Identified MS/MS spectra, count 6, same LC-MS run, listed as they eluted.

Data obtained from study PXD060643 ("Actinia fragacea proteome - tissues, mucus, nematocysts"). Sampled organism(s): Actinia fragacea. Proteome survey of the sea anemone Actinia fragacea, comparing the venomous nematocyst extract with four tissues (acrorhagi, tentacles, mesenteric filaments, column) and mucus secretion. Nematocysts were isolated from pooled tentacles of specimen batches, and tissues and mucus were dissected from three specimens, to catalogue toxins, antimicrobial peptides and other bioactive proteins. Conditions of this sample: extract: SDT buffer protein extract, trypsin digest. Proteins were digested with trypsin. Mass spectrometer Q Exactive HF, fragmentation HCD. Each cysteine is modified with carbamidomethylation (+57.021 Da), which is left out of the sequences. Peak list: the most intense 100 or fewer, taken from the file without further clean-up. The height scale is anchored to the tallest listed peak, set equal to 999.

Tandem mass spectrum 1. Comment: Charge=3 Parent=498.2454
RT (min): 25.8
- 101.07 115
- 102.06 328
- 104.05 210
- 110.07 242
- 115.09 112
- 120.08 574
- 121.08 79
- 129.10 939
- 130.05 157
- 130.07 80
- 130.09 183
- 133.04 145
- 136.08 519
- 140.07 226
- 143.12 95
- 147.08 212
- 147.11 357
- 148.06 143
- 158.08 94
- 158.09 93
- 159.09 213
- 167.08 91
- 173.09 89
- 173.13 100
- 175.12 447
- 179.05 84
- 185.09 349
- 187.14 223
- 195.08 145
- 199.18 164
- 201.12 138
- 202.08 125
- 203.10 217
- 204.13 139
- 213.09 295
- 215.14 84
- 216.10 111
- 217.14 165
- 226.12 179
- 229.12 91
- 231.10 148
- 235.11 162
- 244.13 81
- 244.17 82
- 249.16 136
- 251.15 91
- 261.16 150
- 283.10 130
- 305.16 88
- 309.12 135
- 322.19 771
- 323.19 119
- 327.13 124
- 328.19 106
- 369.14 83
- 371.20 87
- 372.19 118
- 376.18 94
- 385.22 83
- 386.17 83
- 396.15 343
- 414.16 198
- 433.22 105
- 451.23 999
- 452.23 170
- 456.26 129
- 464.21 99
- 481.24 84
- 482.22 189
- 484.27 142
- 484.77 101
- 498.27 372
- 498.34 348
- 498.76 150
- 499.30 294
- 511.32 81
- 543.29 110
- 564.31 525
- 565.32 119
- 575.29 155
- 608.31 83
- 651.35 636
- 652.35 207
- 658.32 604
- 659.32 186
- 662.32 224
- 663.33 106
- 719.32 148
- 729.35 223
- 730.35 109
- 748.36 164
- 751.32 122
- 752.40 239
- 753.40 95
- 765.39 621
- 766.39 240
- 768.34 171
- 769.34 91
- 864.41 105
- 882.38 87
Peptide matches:
1. DRLASDATSWQNK with an M+1 precursor, probable
Labelled peaks: 147.11 y1, 261.16 y2, 575.29 y4, 662.32 y5, 385.22 b3, 456.26 b4, 543.29 b5, 658.32 b6, 729.35 b7, 129.10 y1-H2O, 130.09 y1-NH3, 244.13 y2-NH3, 371.20 y3-H2O, 372.19 y3-NH3, 101.07 immonium Q, 159.09 immonium W, 659.32 b6 isotope, 663.33 y5 isotope, 730.35 b7 isotope

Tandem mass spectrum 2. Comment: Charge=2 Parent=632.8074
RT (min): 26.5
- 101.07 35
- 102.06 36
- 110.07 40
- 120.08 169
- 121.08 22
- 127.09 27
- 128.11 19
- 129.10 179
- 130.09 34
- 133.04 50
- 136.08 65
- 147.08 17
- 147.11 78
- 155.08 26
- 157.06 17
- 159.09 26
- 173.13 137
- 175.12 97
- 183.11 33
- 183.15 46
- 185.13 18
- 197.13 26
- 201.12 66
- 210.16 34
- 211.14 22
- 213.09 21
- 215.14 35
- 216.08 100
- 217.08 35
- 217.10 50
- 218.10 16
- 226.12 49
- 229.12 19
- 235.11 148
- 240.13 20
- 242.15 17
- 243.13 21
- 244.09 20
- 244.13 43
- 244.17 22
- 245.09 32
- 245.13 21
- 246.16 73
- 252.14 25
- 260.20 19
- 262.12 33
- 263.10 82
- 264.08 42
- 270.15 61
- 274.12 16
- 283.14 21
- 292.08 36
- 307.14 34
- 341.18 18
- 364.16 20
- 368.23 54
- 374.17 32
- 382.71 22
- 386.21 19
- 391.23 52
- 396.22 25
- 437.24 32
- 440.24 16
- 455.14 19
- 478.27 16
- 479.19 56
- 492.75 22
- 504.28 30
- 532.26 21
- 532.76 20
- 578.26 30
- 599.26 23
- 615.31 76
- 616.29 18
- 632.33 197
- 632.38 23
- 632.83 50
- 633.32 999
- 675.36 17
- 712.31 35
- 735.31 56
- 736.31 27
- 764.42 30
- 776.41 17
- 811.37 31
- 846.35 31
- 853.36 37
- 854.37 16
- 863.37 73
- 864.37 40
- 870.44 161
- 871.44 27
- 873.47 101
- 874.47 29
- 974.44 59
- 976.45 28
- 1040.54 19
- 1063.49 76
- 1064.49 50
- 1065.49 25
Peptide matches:
1. VTSIQNEMDAR with an M+1 precursor, secure
Labelled peaks: 175.12 y1, 246.16 y2, 735.31 y6, 863.37 y7, 976.45 y8, 1063.49 y9, 532.26 y9^2+, 201.12 b2, 846.35 y7-NH3, 183.11 b2-H2O, 270.15 b3-H2O, 173.13 a2, 101.07 immonium Q, 102.06 immonium E, 532.76 y9^2+ isotope, 736.31 y6 isotope, 864.37 y7 isotope, 1064.49 y9 isotope, 1065.49 y9 2nd isotope

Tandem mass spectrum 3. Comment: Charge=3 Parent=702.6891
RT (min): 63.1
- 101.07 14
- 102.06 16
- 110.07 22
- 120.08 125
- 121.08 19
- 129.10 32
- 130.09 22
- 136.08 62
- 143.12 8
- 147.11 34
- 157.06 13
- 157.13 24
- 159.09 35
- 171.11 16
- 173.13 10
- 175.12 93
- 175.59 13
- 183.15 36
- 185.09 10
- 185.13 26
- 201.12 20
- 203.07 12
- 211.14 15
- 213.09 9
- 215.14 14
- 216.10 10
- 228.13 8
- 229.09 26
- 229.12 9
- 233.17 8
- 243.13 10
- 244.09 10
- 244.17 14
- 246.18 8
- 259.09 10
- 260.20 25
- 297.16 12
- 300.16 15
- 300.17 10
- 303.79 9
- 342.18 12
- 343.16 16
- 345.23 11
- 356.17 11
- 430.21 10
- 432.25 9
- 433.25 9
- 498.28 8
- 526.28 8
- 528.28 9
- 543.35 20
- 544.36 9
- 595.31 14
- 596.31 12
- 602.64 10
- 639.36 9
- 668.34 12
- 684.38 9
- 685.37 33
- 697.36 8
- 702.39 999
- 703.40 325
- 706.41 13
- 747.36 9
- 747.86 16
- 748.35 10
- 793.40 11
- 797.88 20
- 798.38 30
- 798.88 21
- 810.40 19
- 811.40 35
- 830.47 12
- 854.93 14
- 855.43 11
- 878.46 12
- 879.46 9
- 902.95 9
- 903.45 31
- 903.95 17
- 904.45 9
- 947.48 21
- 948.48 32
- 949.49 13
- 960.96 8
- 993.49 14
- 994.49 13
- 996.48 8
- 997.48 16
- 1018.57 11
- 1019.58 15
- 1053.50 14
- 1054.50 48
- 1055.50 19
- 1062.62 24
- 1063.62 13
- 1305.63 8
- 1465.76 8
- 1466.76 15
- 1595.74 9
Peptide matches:
1. LADPLTGMADALDKNCSALK with an M+2 precursor, probable
Labelled peaks: 147.11 y1, 260.20 y2, 1305.63 y12, 747.36 y14^2+, 797.88 y15^2+, 902.95 y17^2+, 185.13 b2, 300.16 b3, 129.10 y1-H2O, 130.09 y1-NH3, 201.12 y4-NH3^2+, 157.13 a2, 747.86 y14^2+ isotope, 798.38 y15^2+ isotope, 798.88 y15^2+ 2nd isotope, 903.45 y17^2+ isotope, 903.95 y17^2+ 2nd isotope, 904.45 y17^2+ 3rd isotope

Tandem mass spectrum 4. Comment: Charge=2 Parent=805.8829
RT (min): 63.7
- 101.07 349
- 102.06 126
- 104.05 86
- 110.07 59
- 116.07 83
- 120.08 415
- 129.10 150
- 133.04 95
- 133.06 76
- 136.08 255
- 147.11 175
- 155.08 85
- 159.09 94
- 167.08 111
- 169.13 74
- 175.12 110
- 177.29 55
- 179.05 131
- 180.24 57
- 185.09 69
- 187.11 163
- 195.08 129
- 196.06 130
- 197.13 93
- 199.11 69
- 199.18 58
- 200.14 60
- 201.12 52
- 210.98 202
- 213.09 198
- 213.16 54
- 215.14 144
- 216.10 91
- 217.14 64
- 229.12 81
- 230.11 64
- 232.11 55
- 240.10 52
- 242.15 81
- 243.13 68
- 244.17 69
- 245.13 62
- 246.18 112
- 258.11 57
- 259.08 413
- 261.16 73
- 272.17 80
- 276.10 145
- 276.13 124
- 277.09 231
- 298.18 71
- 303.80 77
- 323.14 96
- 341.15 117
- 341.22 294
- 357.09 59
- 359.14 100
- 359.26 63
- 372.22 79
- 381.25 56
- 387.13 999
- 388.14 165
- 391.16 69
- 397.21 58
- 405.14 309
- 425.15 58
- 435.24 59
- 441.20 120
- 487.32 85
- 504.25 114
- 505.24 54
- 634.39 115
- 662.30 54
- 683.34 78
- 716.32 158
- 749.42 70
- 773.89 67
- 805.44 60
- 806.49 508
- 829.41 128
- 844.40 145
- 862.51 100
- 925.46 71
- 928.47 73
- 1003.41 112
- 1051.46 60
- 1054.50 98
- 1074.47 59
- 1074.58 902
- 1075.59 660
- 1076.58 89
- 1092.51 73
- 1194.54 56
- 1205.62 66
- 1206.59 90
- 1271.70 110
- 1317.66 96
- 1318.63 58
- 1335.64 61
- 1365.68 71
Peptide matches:
1. EM[Oxidation]QMPDIDFQLVK with an M+1 precursor, secure
Labelled peaks: 147.11 y1, 246.18 y2, 359.26 y3, 487.32 y4, 634.39 y5, 749.42 y6, 862.51 y7, 1074.58 y9, 1205.62 y10, 277.09 b2, 405.14 b3, 129.10 y1-H2O, 213.09 b2-CH4SO, 259.08 b2-H2O, 341.15 b3-CH4SO, 387.13 b3-H2O, 102.06 a1, 341.22 int(QLV), 391.16 int(DFQ), 441.20 int(PDID), 504.25 int(IDFQ), 716.32 int(PDIDFQ), 101.07 immonium Q, 104.05 immonium M, 120.08 immonium F, 388.14 b3-H2O isotope, 505.24 int(IDFQ) isotope, 1075.59 y9 isotope

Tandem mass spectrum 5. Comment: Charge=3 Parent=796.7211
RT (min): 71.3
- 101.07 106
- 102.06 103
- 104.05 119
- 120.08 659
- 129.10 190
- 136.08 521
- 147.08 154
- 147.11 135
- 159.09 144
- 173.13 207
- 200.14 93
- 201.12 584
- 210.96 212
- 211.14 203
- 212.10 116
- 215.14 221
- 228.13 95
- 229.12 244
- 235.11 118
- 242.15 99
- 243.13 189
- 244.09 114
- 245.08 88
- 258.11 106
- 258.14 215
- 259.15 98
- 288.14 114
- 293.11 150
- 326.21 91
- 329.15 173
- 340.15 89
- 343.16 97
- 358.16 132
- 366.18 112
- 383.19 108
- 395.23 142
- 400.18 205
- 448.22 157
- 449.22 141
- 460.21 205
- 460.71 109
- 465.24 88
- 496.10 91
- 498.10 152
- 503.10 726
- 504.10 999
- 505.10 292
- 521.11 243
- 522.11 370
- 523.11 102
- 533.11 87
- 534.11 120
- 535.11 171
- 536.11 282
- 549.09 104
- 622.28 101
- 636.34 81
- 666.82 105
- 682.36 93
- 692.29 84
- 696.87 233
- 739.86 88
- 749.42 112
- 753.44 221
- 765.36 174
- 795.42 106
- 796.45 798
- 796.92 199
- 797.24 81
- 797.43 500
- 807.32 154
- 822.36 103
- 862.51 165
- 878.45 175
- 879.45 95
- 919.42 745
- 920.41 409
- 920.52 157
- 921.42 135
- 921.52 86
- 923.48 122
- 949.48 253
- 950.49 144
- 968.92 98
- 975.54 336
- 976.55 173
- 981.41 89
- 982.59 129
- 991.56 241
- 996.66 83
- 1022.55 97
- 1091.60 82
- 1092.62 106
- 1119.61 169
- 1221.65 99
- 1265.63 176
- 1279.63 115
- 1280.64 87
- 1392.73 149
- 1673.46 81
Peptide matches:
1. DIHVNWIAYENLPAEMNTEK with an M+1 precursor, secure
Labelled peaks: 147.11 y1, 622.28 y5, 822.36 y7, 919.42 y8, 460.21 y8^2+, 229.12 b2, 366.18 b3, 465.24 b4, 765.36 b6, 383.19 b6^2+, 878.45 b7, 949.48 b8, 129.10 y1-H2O, 258.14 y2-H2O, 201.12 a2, 102.06 immonium E, 104.05 immonium M, 136.08 immonium Y, 159.09 immonium W, 460.71 y8^2+ isotope, 879.45 b7 isotope, 950.49 b8 isotope

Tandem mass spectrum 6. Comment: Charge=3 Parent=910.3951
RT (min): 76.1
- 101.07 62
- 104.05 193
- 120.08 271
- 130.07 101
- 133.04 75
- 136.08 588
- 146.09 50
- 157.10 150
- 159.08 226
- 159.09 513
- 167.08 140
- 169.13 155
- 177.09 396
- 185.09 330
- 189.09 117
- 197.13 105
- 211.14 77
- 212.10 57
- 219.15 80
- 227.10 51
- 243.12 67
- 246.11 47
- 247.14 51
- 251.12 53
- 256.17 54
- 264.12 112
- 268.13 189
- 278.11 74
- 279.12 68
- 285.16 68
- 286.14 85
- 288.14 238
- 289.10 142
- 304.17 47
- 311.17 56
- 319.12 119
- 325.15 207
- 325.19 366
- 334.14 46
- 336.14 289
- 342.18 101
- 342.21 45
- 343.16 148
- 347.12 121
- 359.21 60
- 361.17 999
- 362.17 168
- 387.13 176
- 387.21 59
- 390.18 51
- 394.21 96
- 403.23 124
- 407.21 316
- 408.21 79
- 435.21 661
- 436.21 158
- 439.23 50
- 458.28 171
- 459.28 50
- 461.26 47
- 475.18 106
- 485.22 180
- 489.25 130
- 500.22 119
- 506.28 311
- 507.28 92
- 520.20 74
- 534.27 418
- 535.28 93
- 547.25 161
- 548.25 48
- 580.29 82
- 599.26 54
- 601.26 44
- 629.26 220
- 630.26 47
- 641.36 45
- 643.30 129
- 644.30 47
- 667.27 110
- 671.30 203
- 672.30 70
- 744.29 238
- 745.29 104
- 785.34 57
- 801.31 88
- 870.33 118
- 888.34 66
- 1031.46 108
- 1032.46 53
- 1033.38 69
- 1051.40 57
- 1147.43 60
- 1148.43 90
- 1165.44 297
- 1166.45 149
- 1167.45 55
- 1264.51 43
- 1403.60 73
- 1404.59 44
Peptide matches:
1. VGMFVPECLEDGSYNPVQCWPSTG, probable
Labelled peaks: 177.09 y2, 264.12 y3, 361.17 y4, 547.25 y5, 1031.46 y9, 157.10 b2, 288.14 b3, 435.21 b4, 534.27 b5, 159.08 y2-H2O, 246.11 y3-H2O, 343.16 y4-H2O, 1403.60 b13-H2O, 407.21 a4, 506.28 a5, 167.08 int(PS-H2O), 169.13 int(VP-CO), 185.09 int(PS), 189.09 int(ST), 197.13 int(VP), 212.10 int(NP), 219.15 int(FV-CO), 227.10 int(PE), 247.14 int(FV), 251.12 int(MF-CO), 268.13 int(PST-H2O), 278.11 int(YN), 279.12 int(MF), 286.14 int(PST), 289.10 int(QC), 311.17 int(NPV), 319.12 int(CW-CO), 325.19 int(PVQ), 336.14 int(GMF), 347.12 int(CW), 387.13 int(PEC), 439.23 int(NPVQ), 475.18 int(QCW), 485.22 int(PVQC), 500.22 int(PECL), 629.26 int(PECLE), 671.30 int(PVQCW), 744.29 int(PECLED), 101.07 immonium Q, 104.05 immonium M, 120.08 immonium F, 133.04 immonium C(cam), 136.08 immonium Y, 159.09 immonium W, 362.17 y4 isotope, 408.21 a4 isotope, 436.21 b4 isotope, 507.28 a5 isotope, 535.28 b5 isotope, 548.25 y5 isotope, 630.26 int(PECLE) isotope, 672.30 int(PVQCW) isotope, 745.29 int(PECLED) isotope, 1032.46 y9 isotope, 1404.59 b13-H2O isotope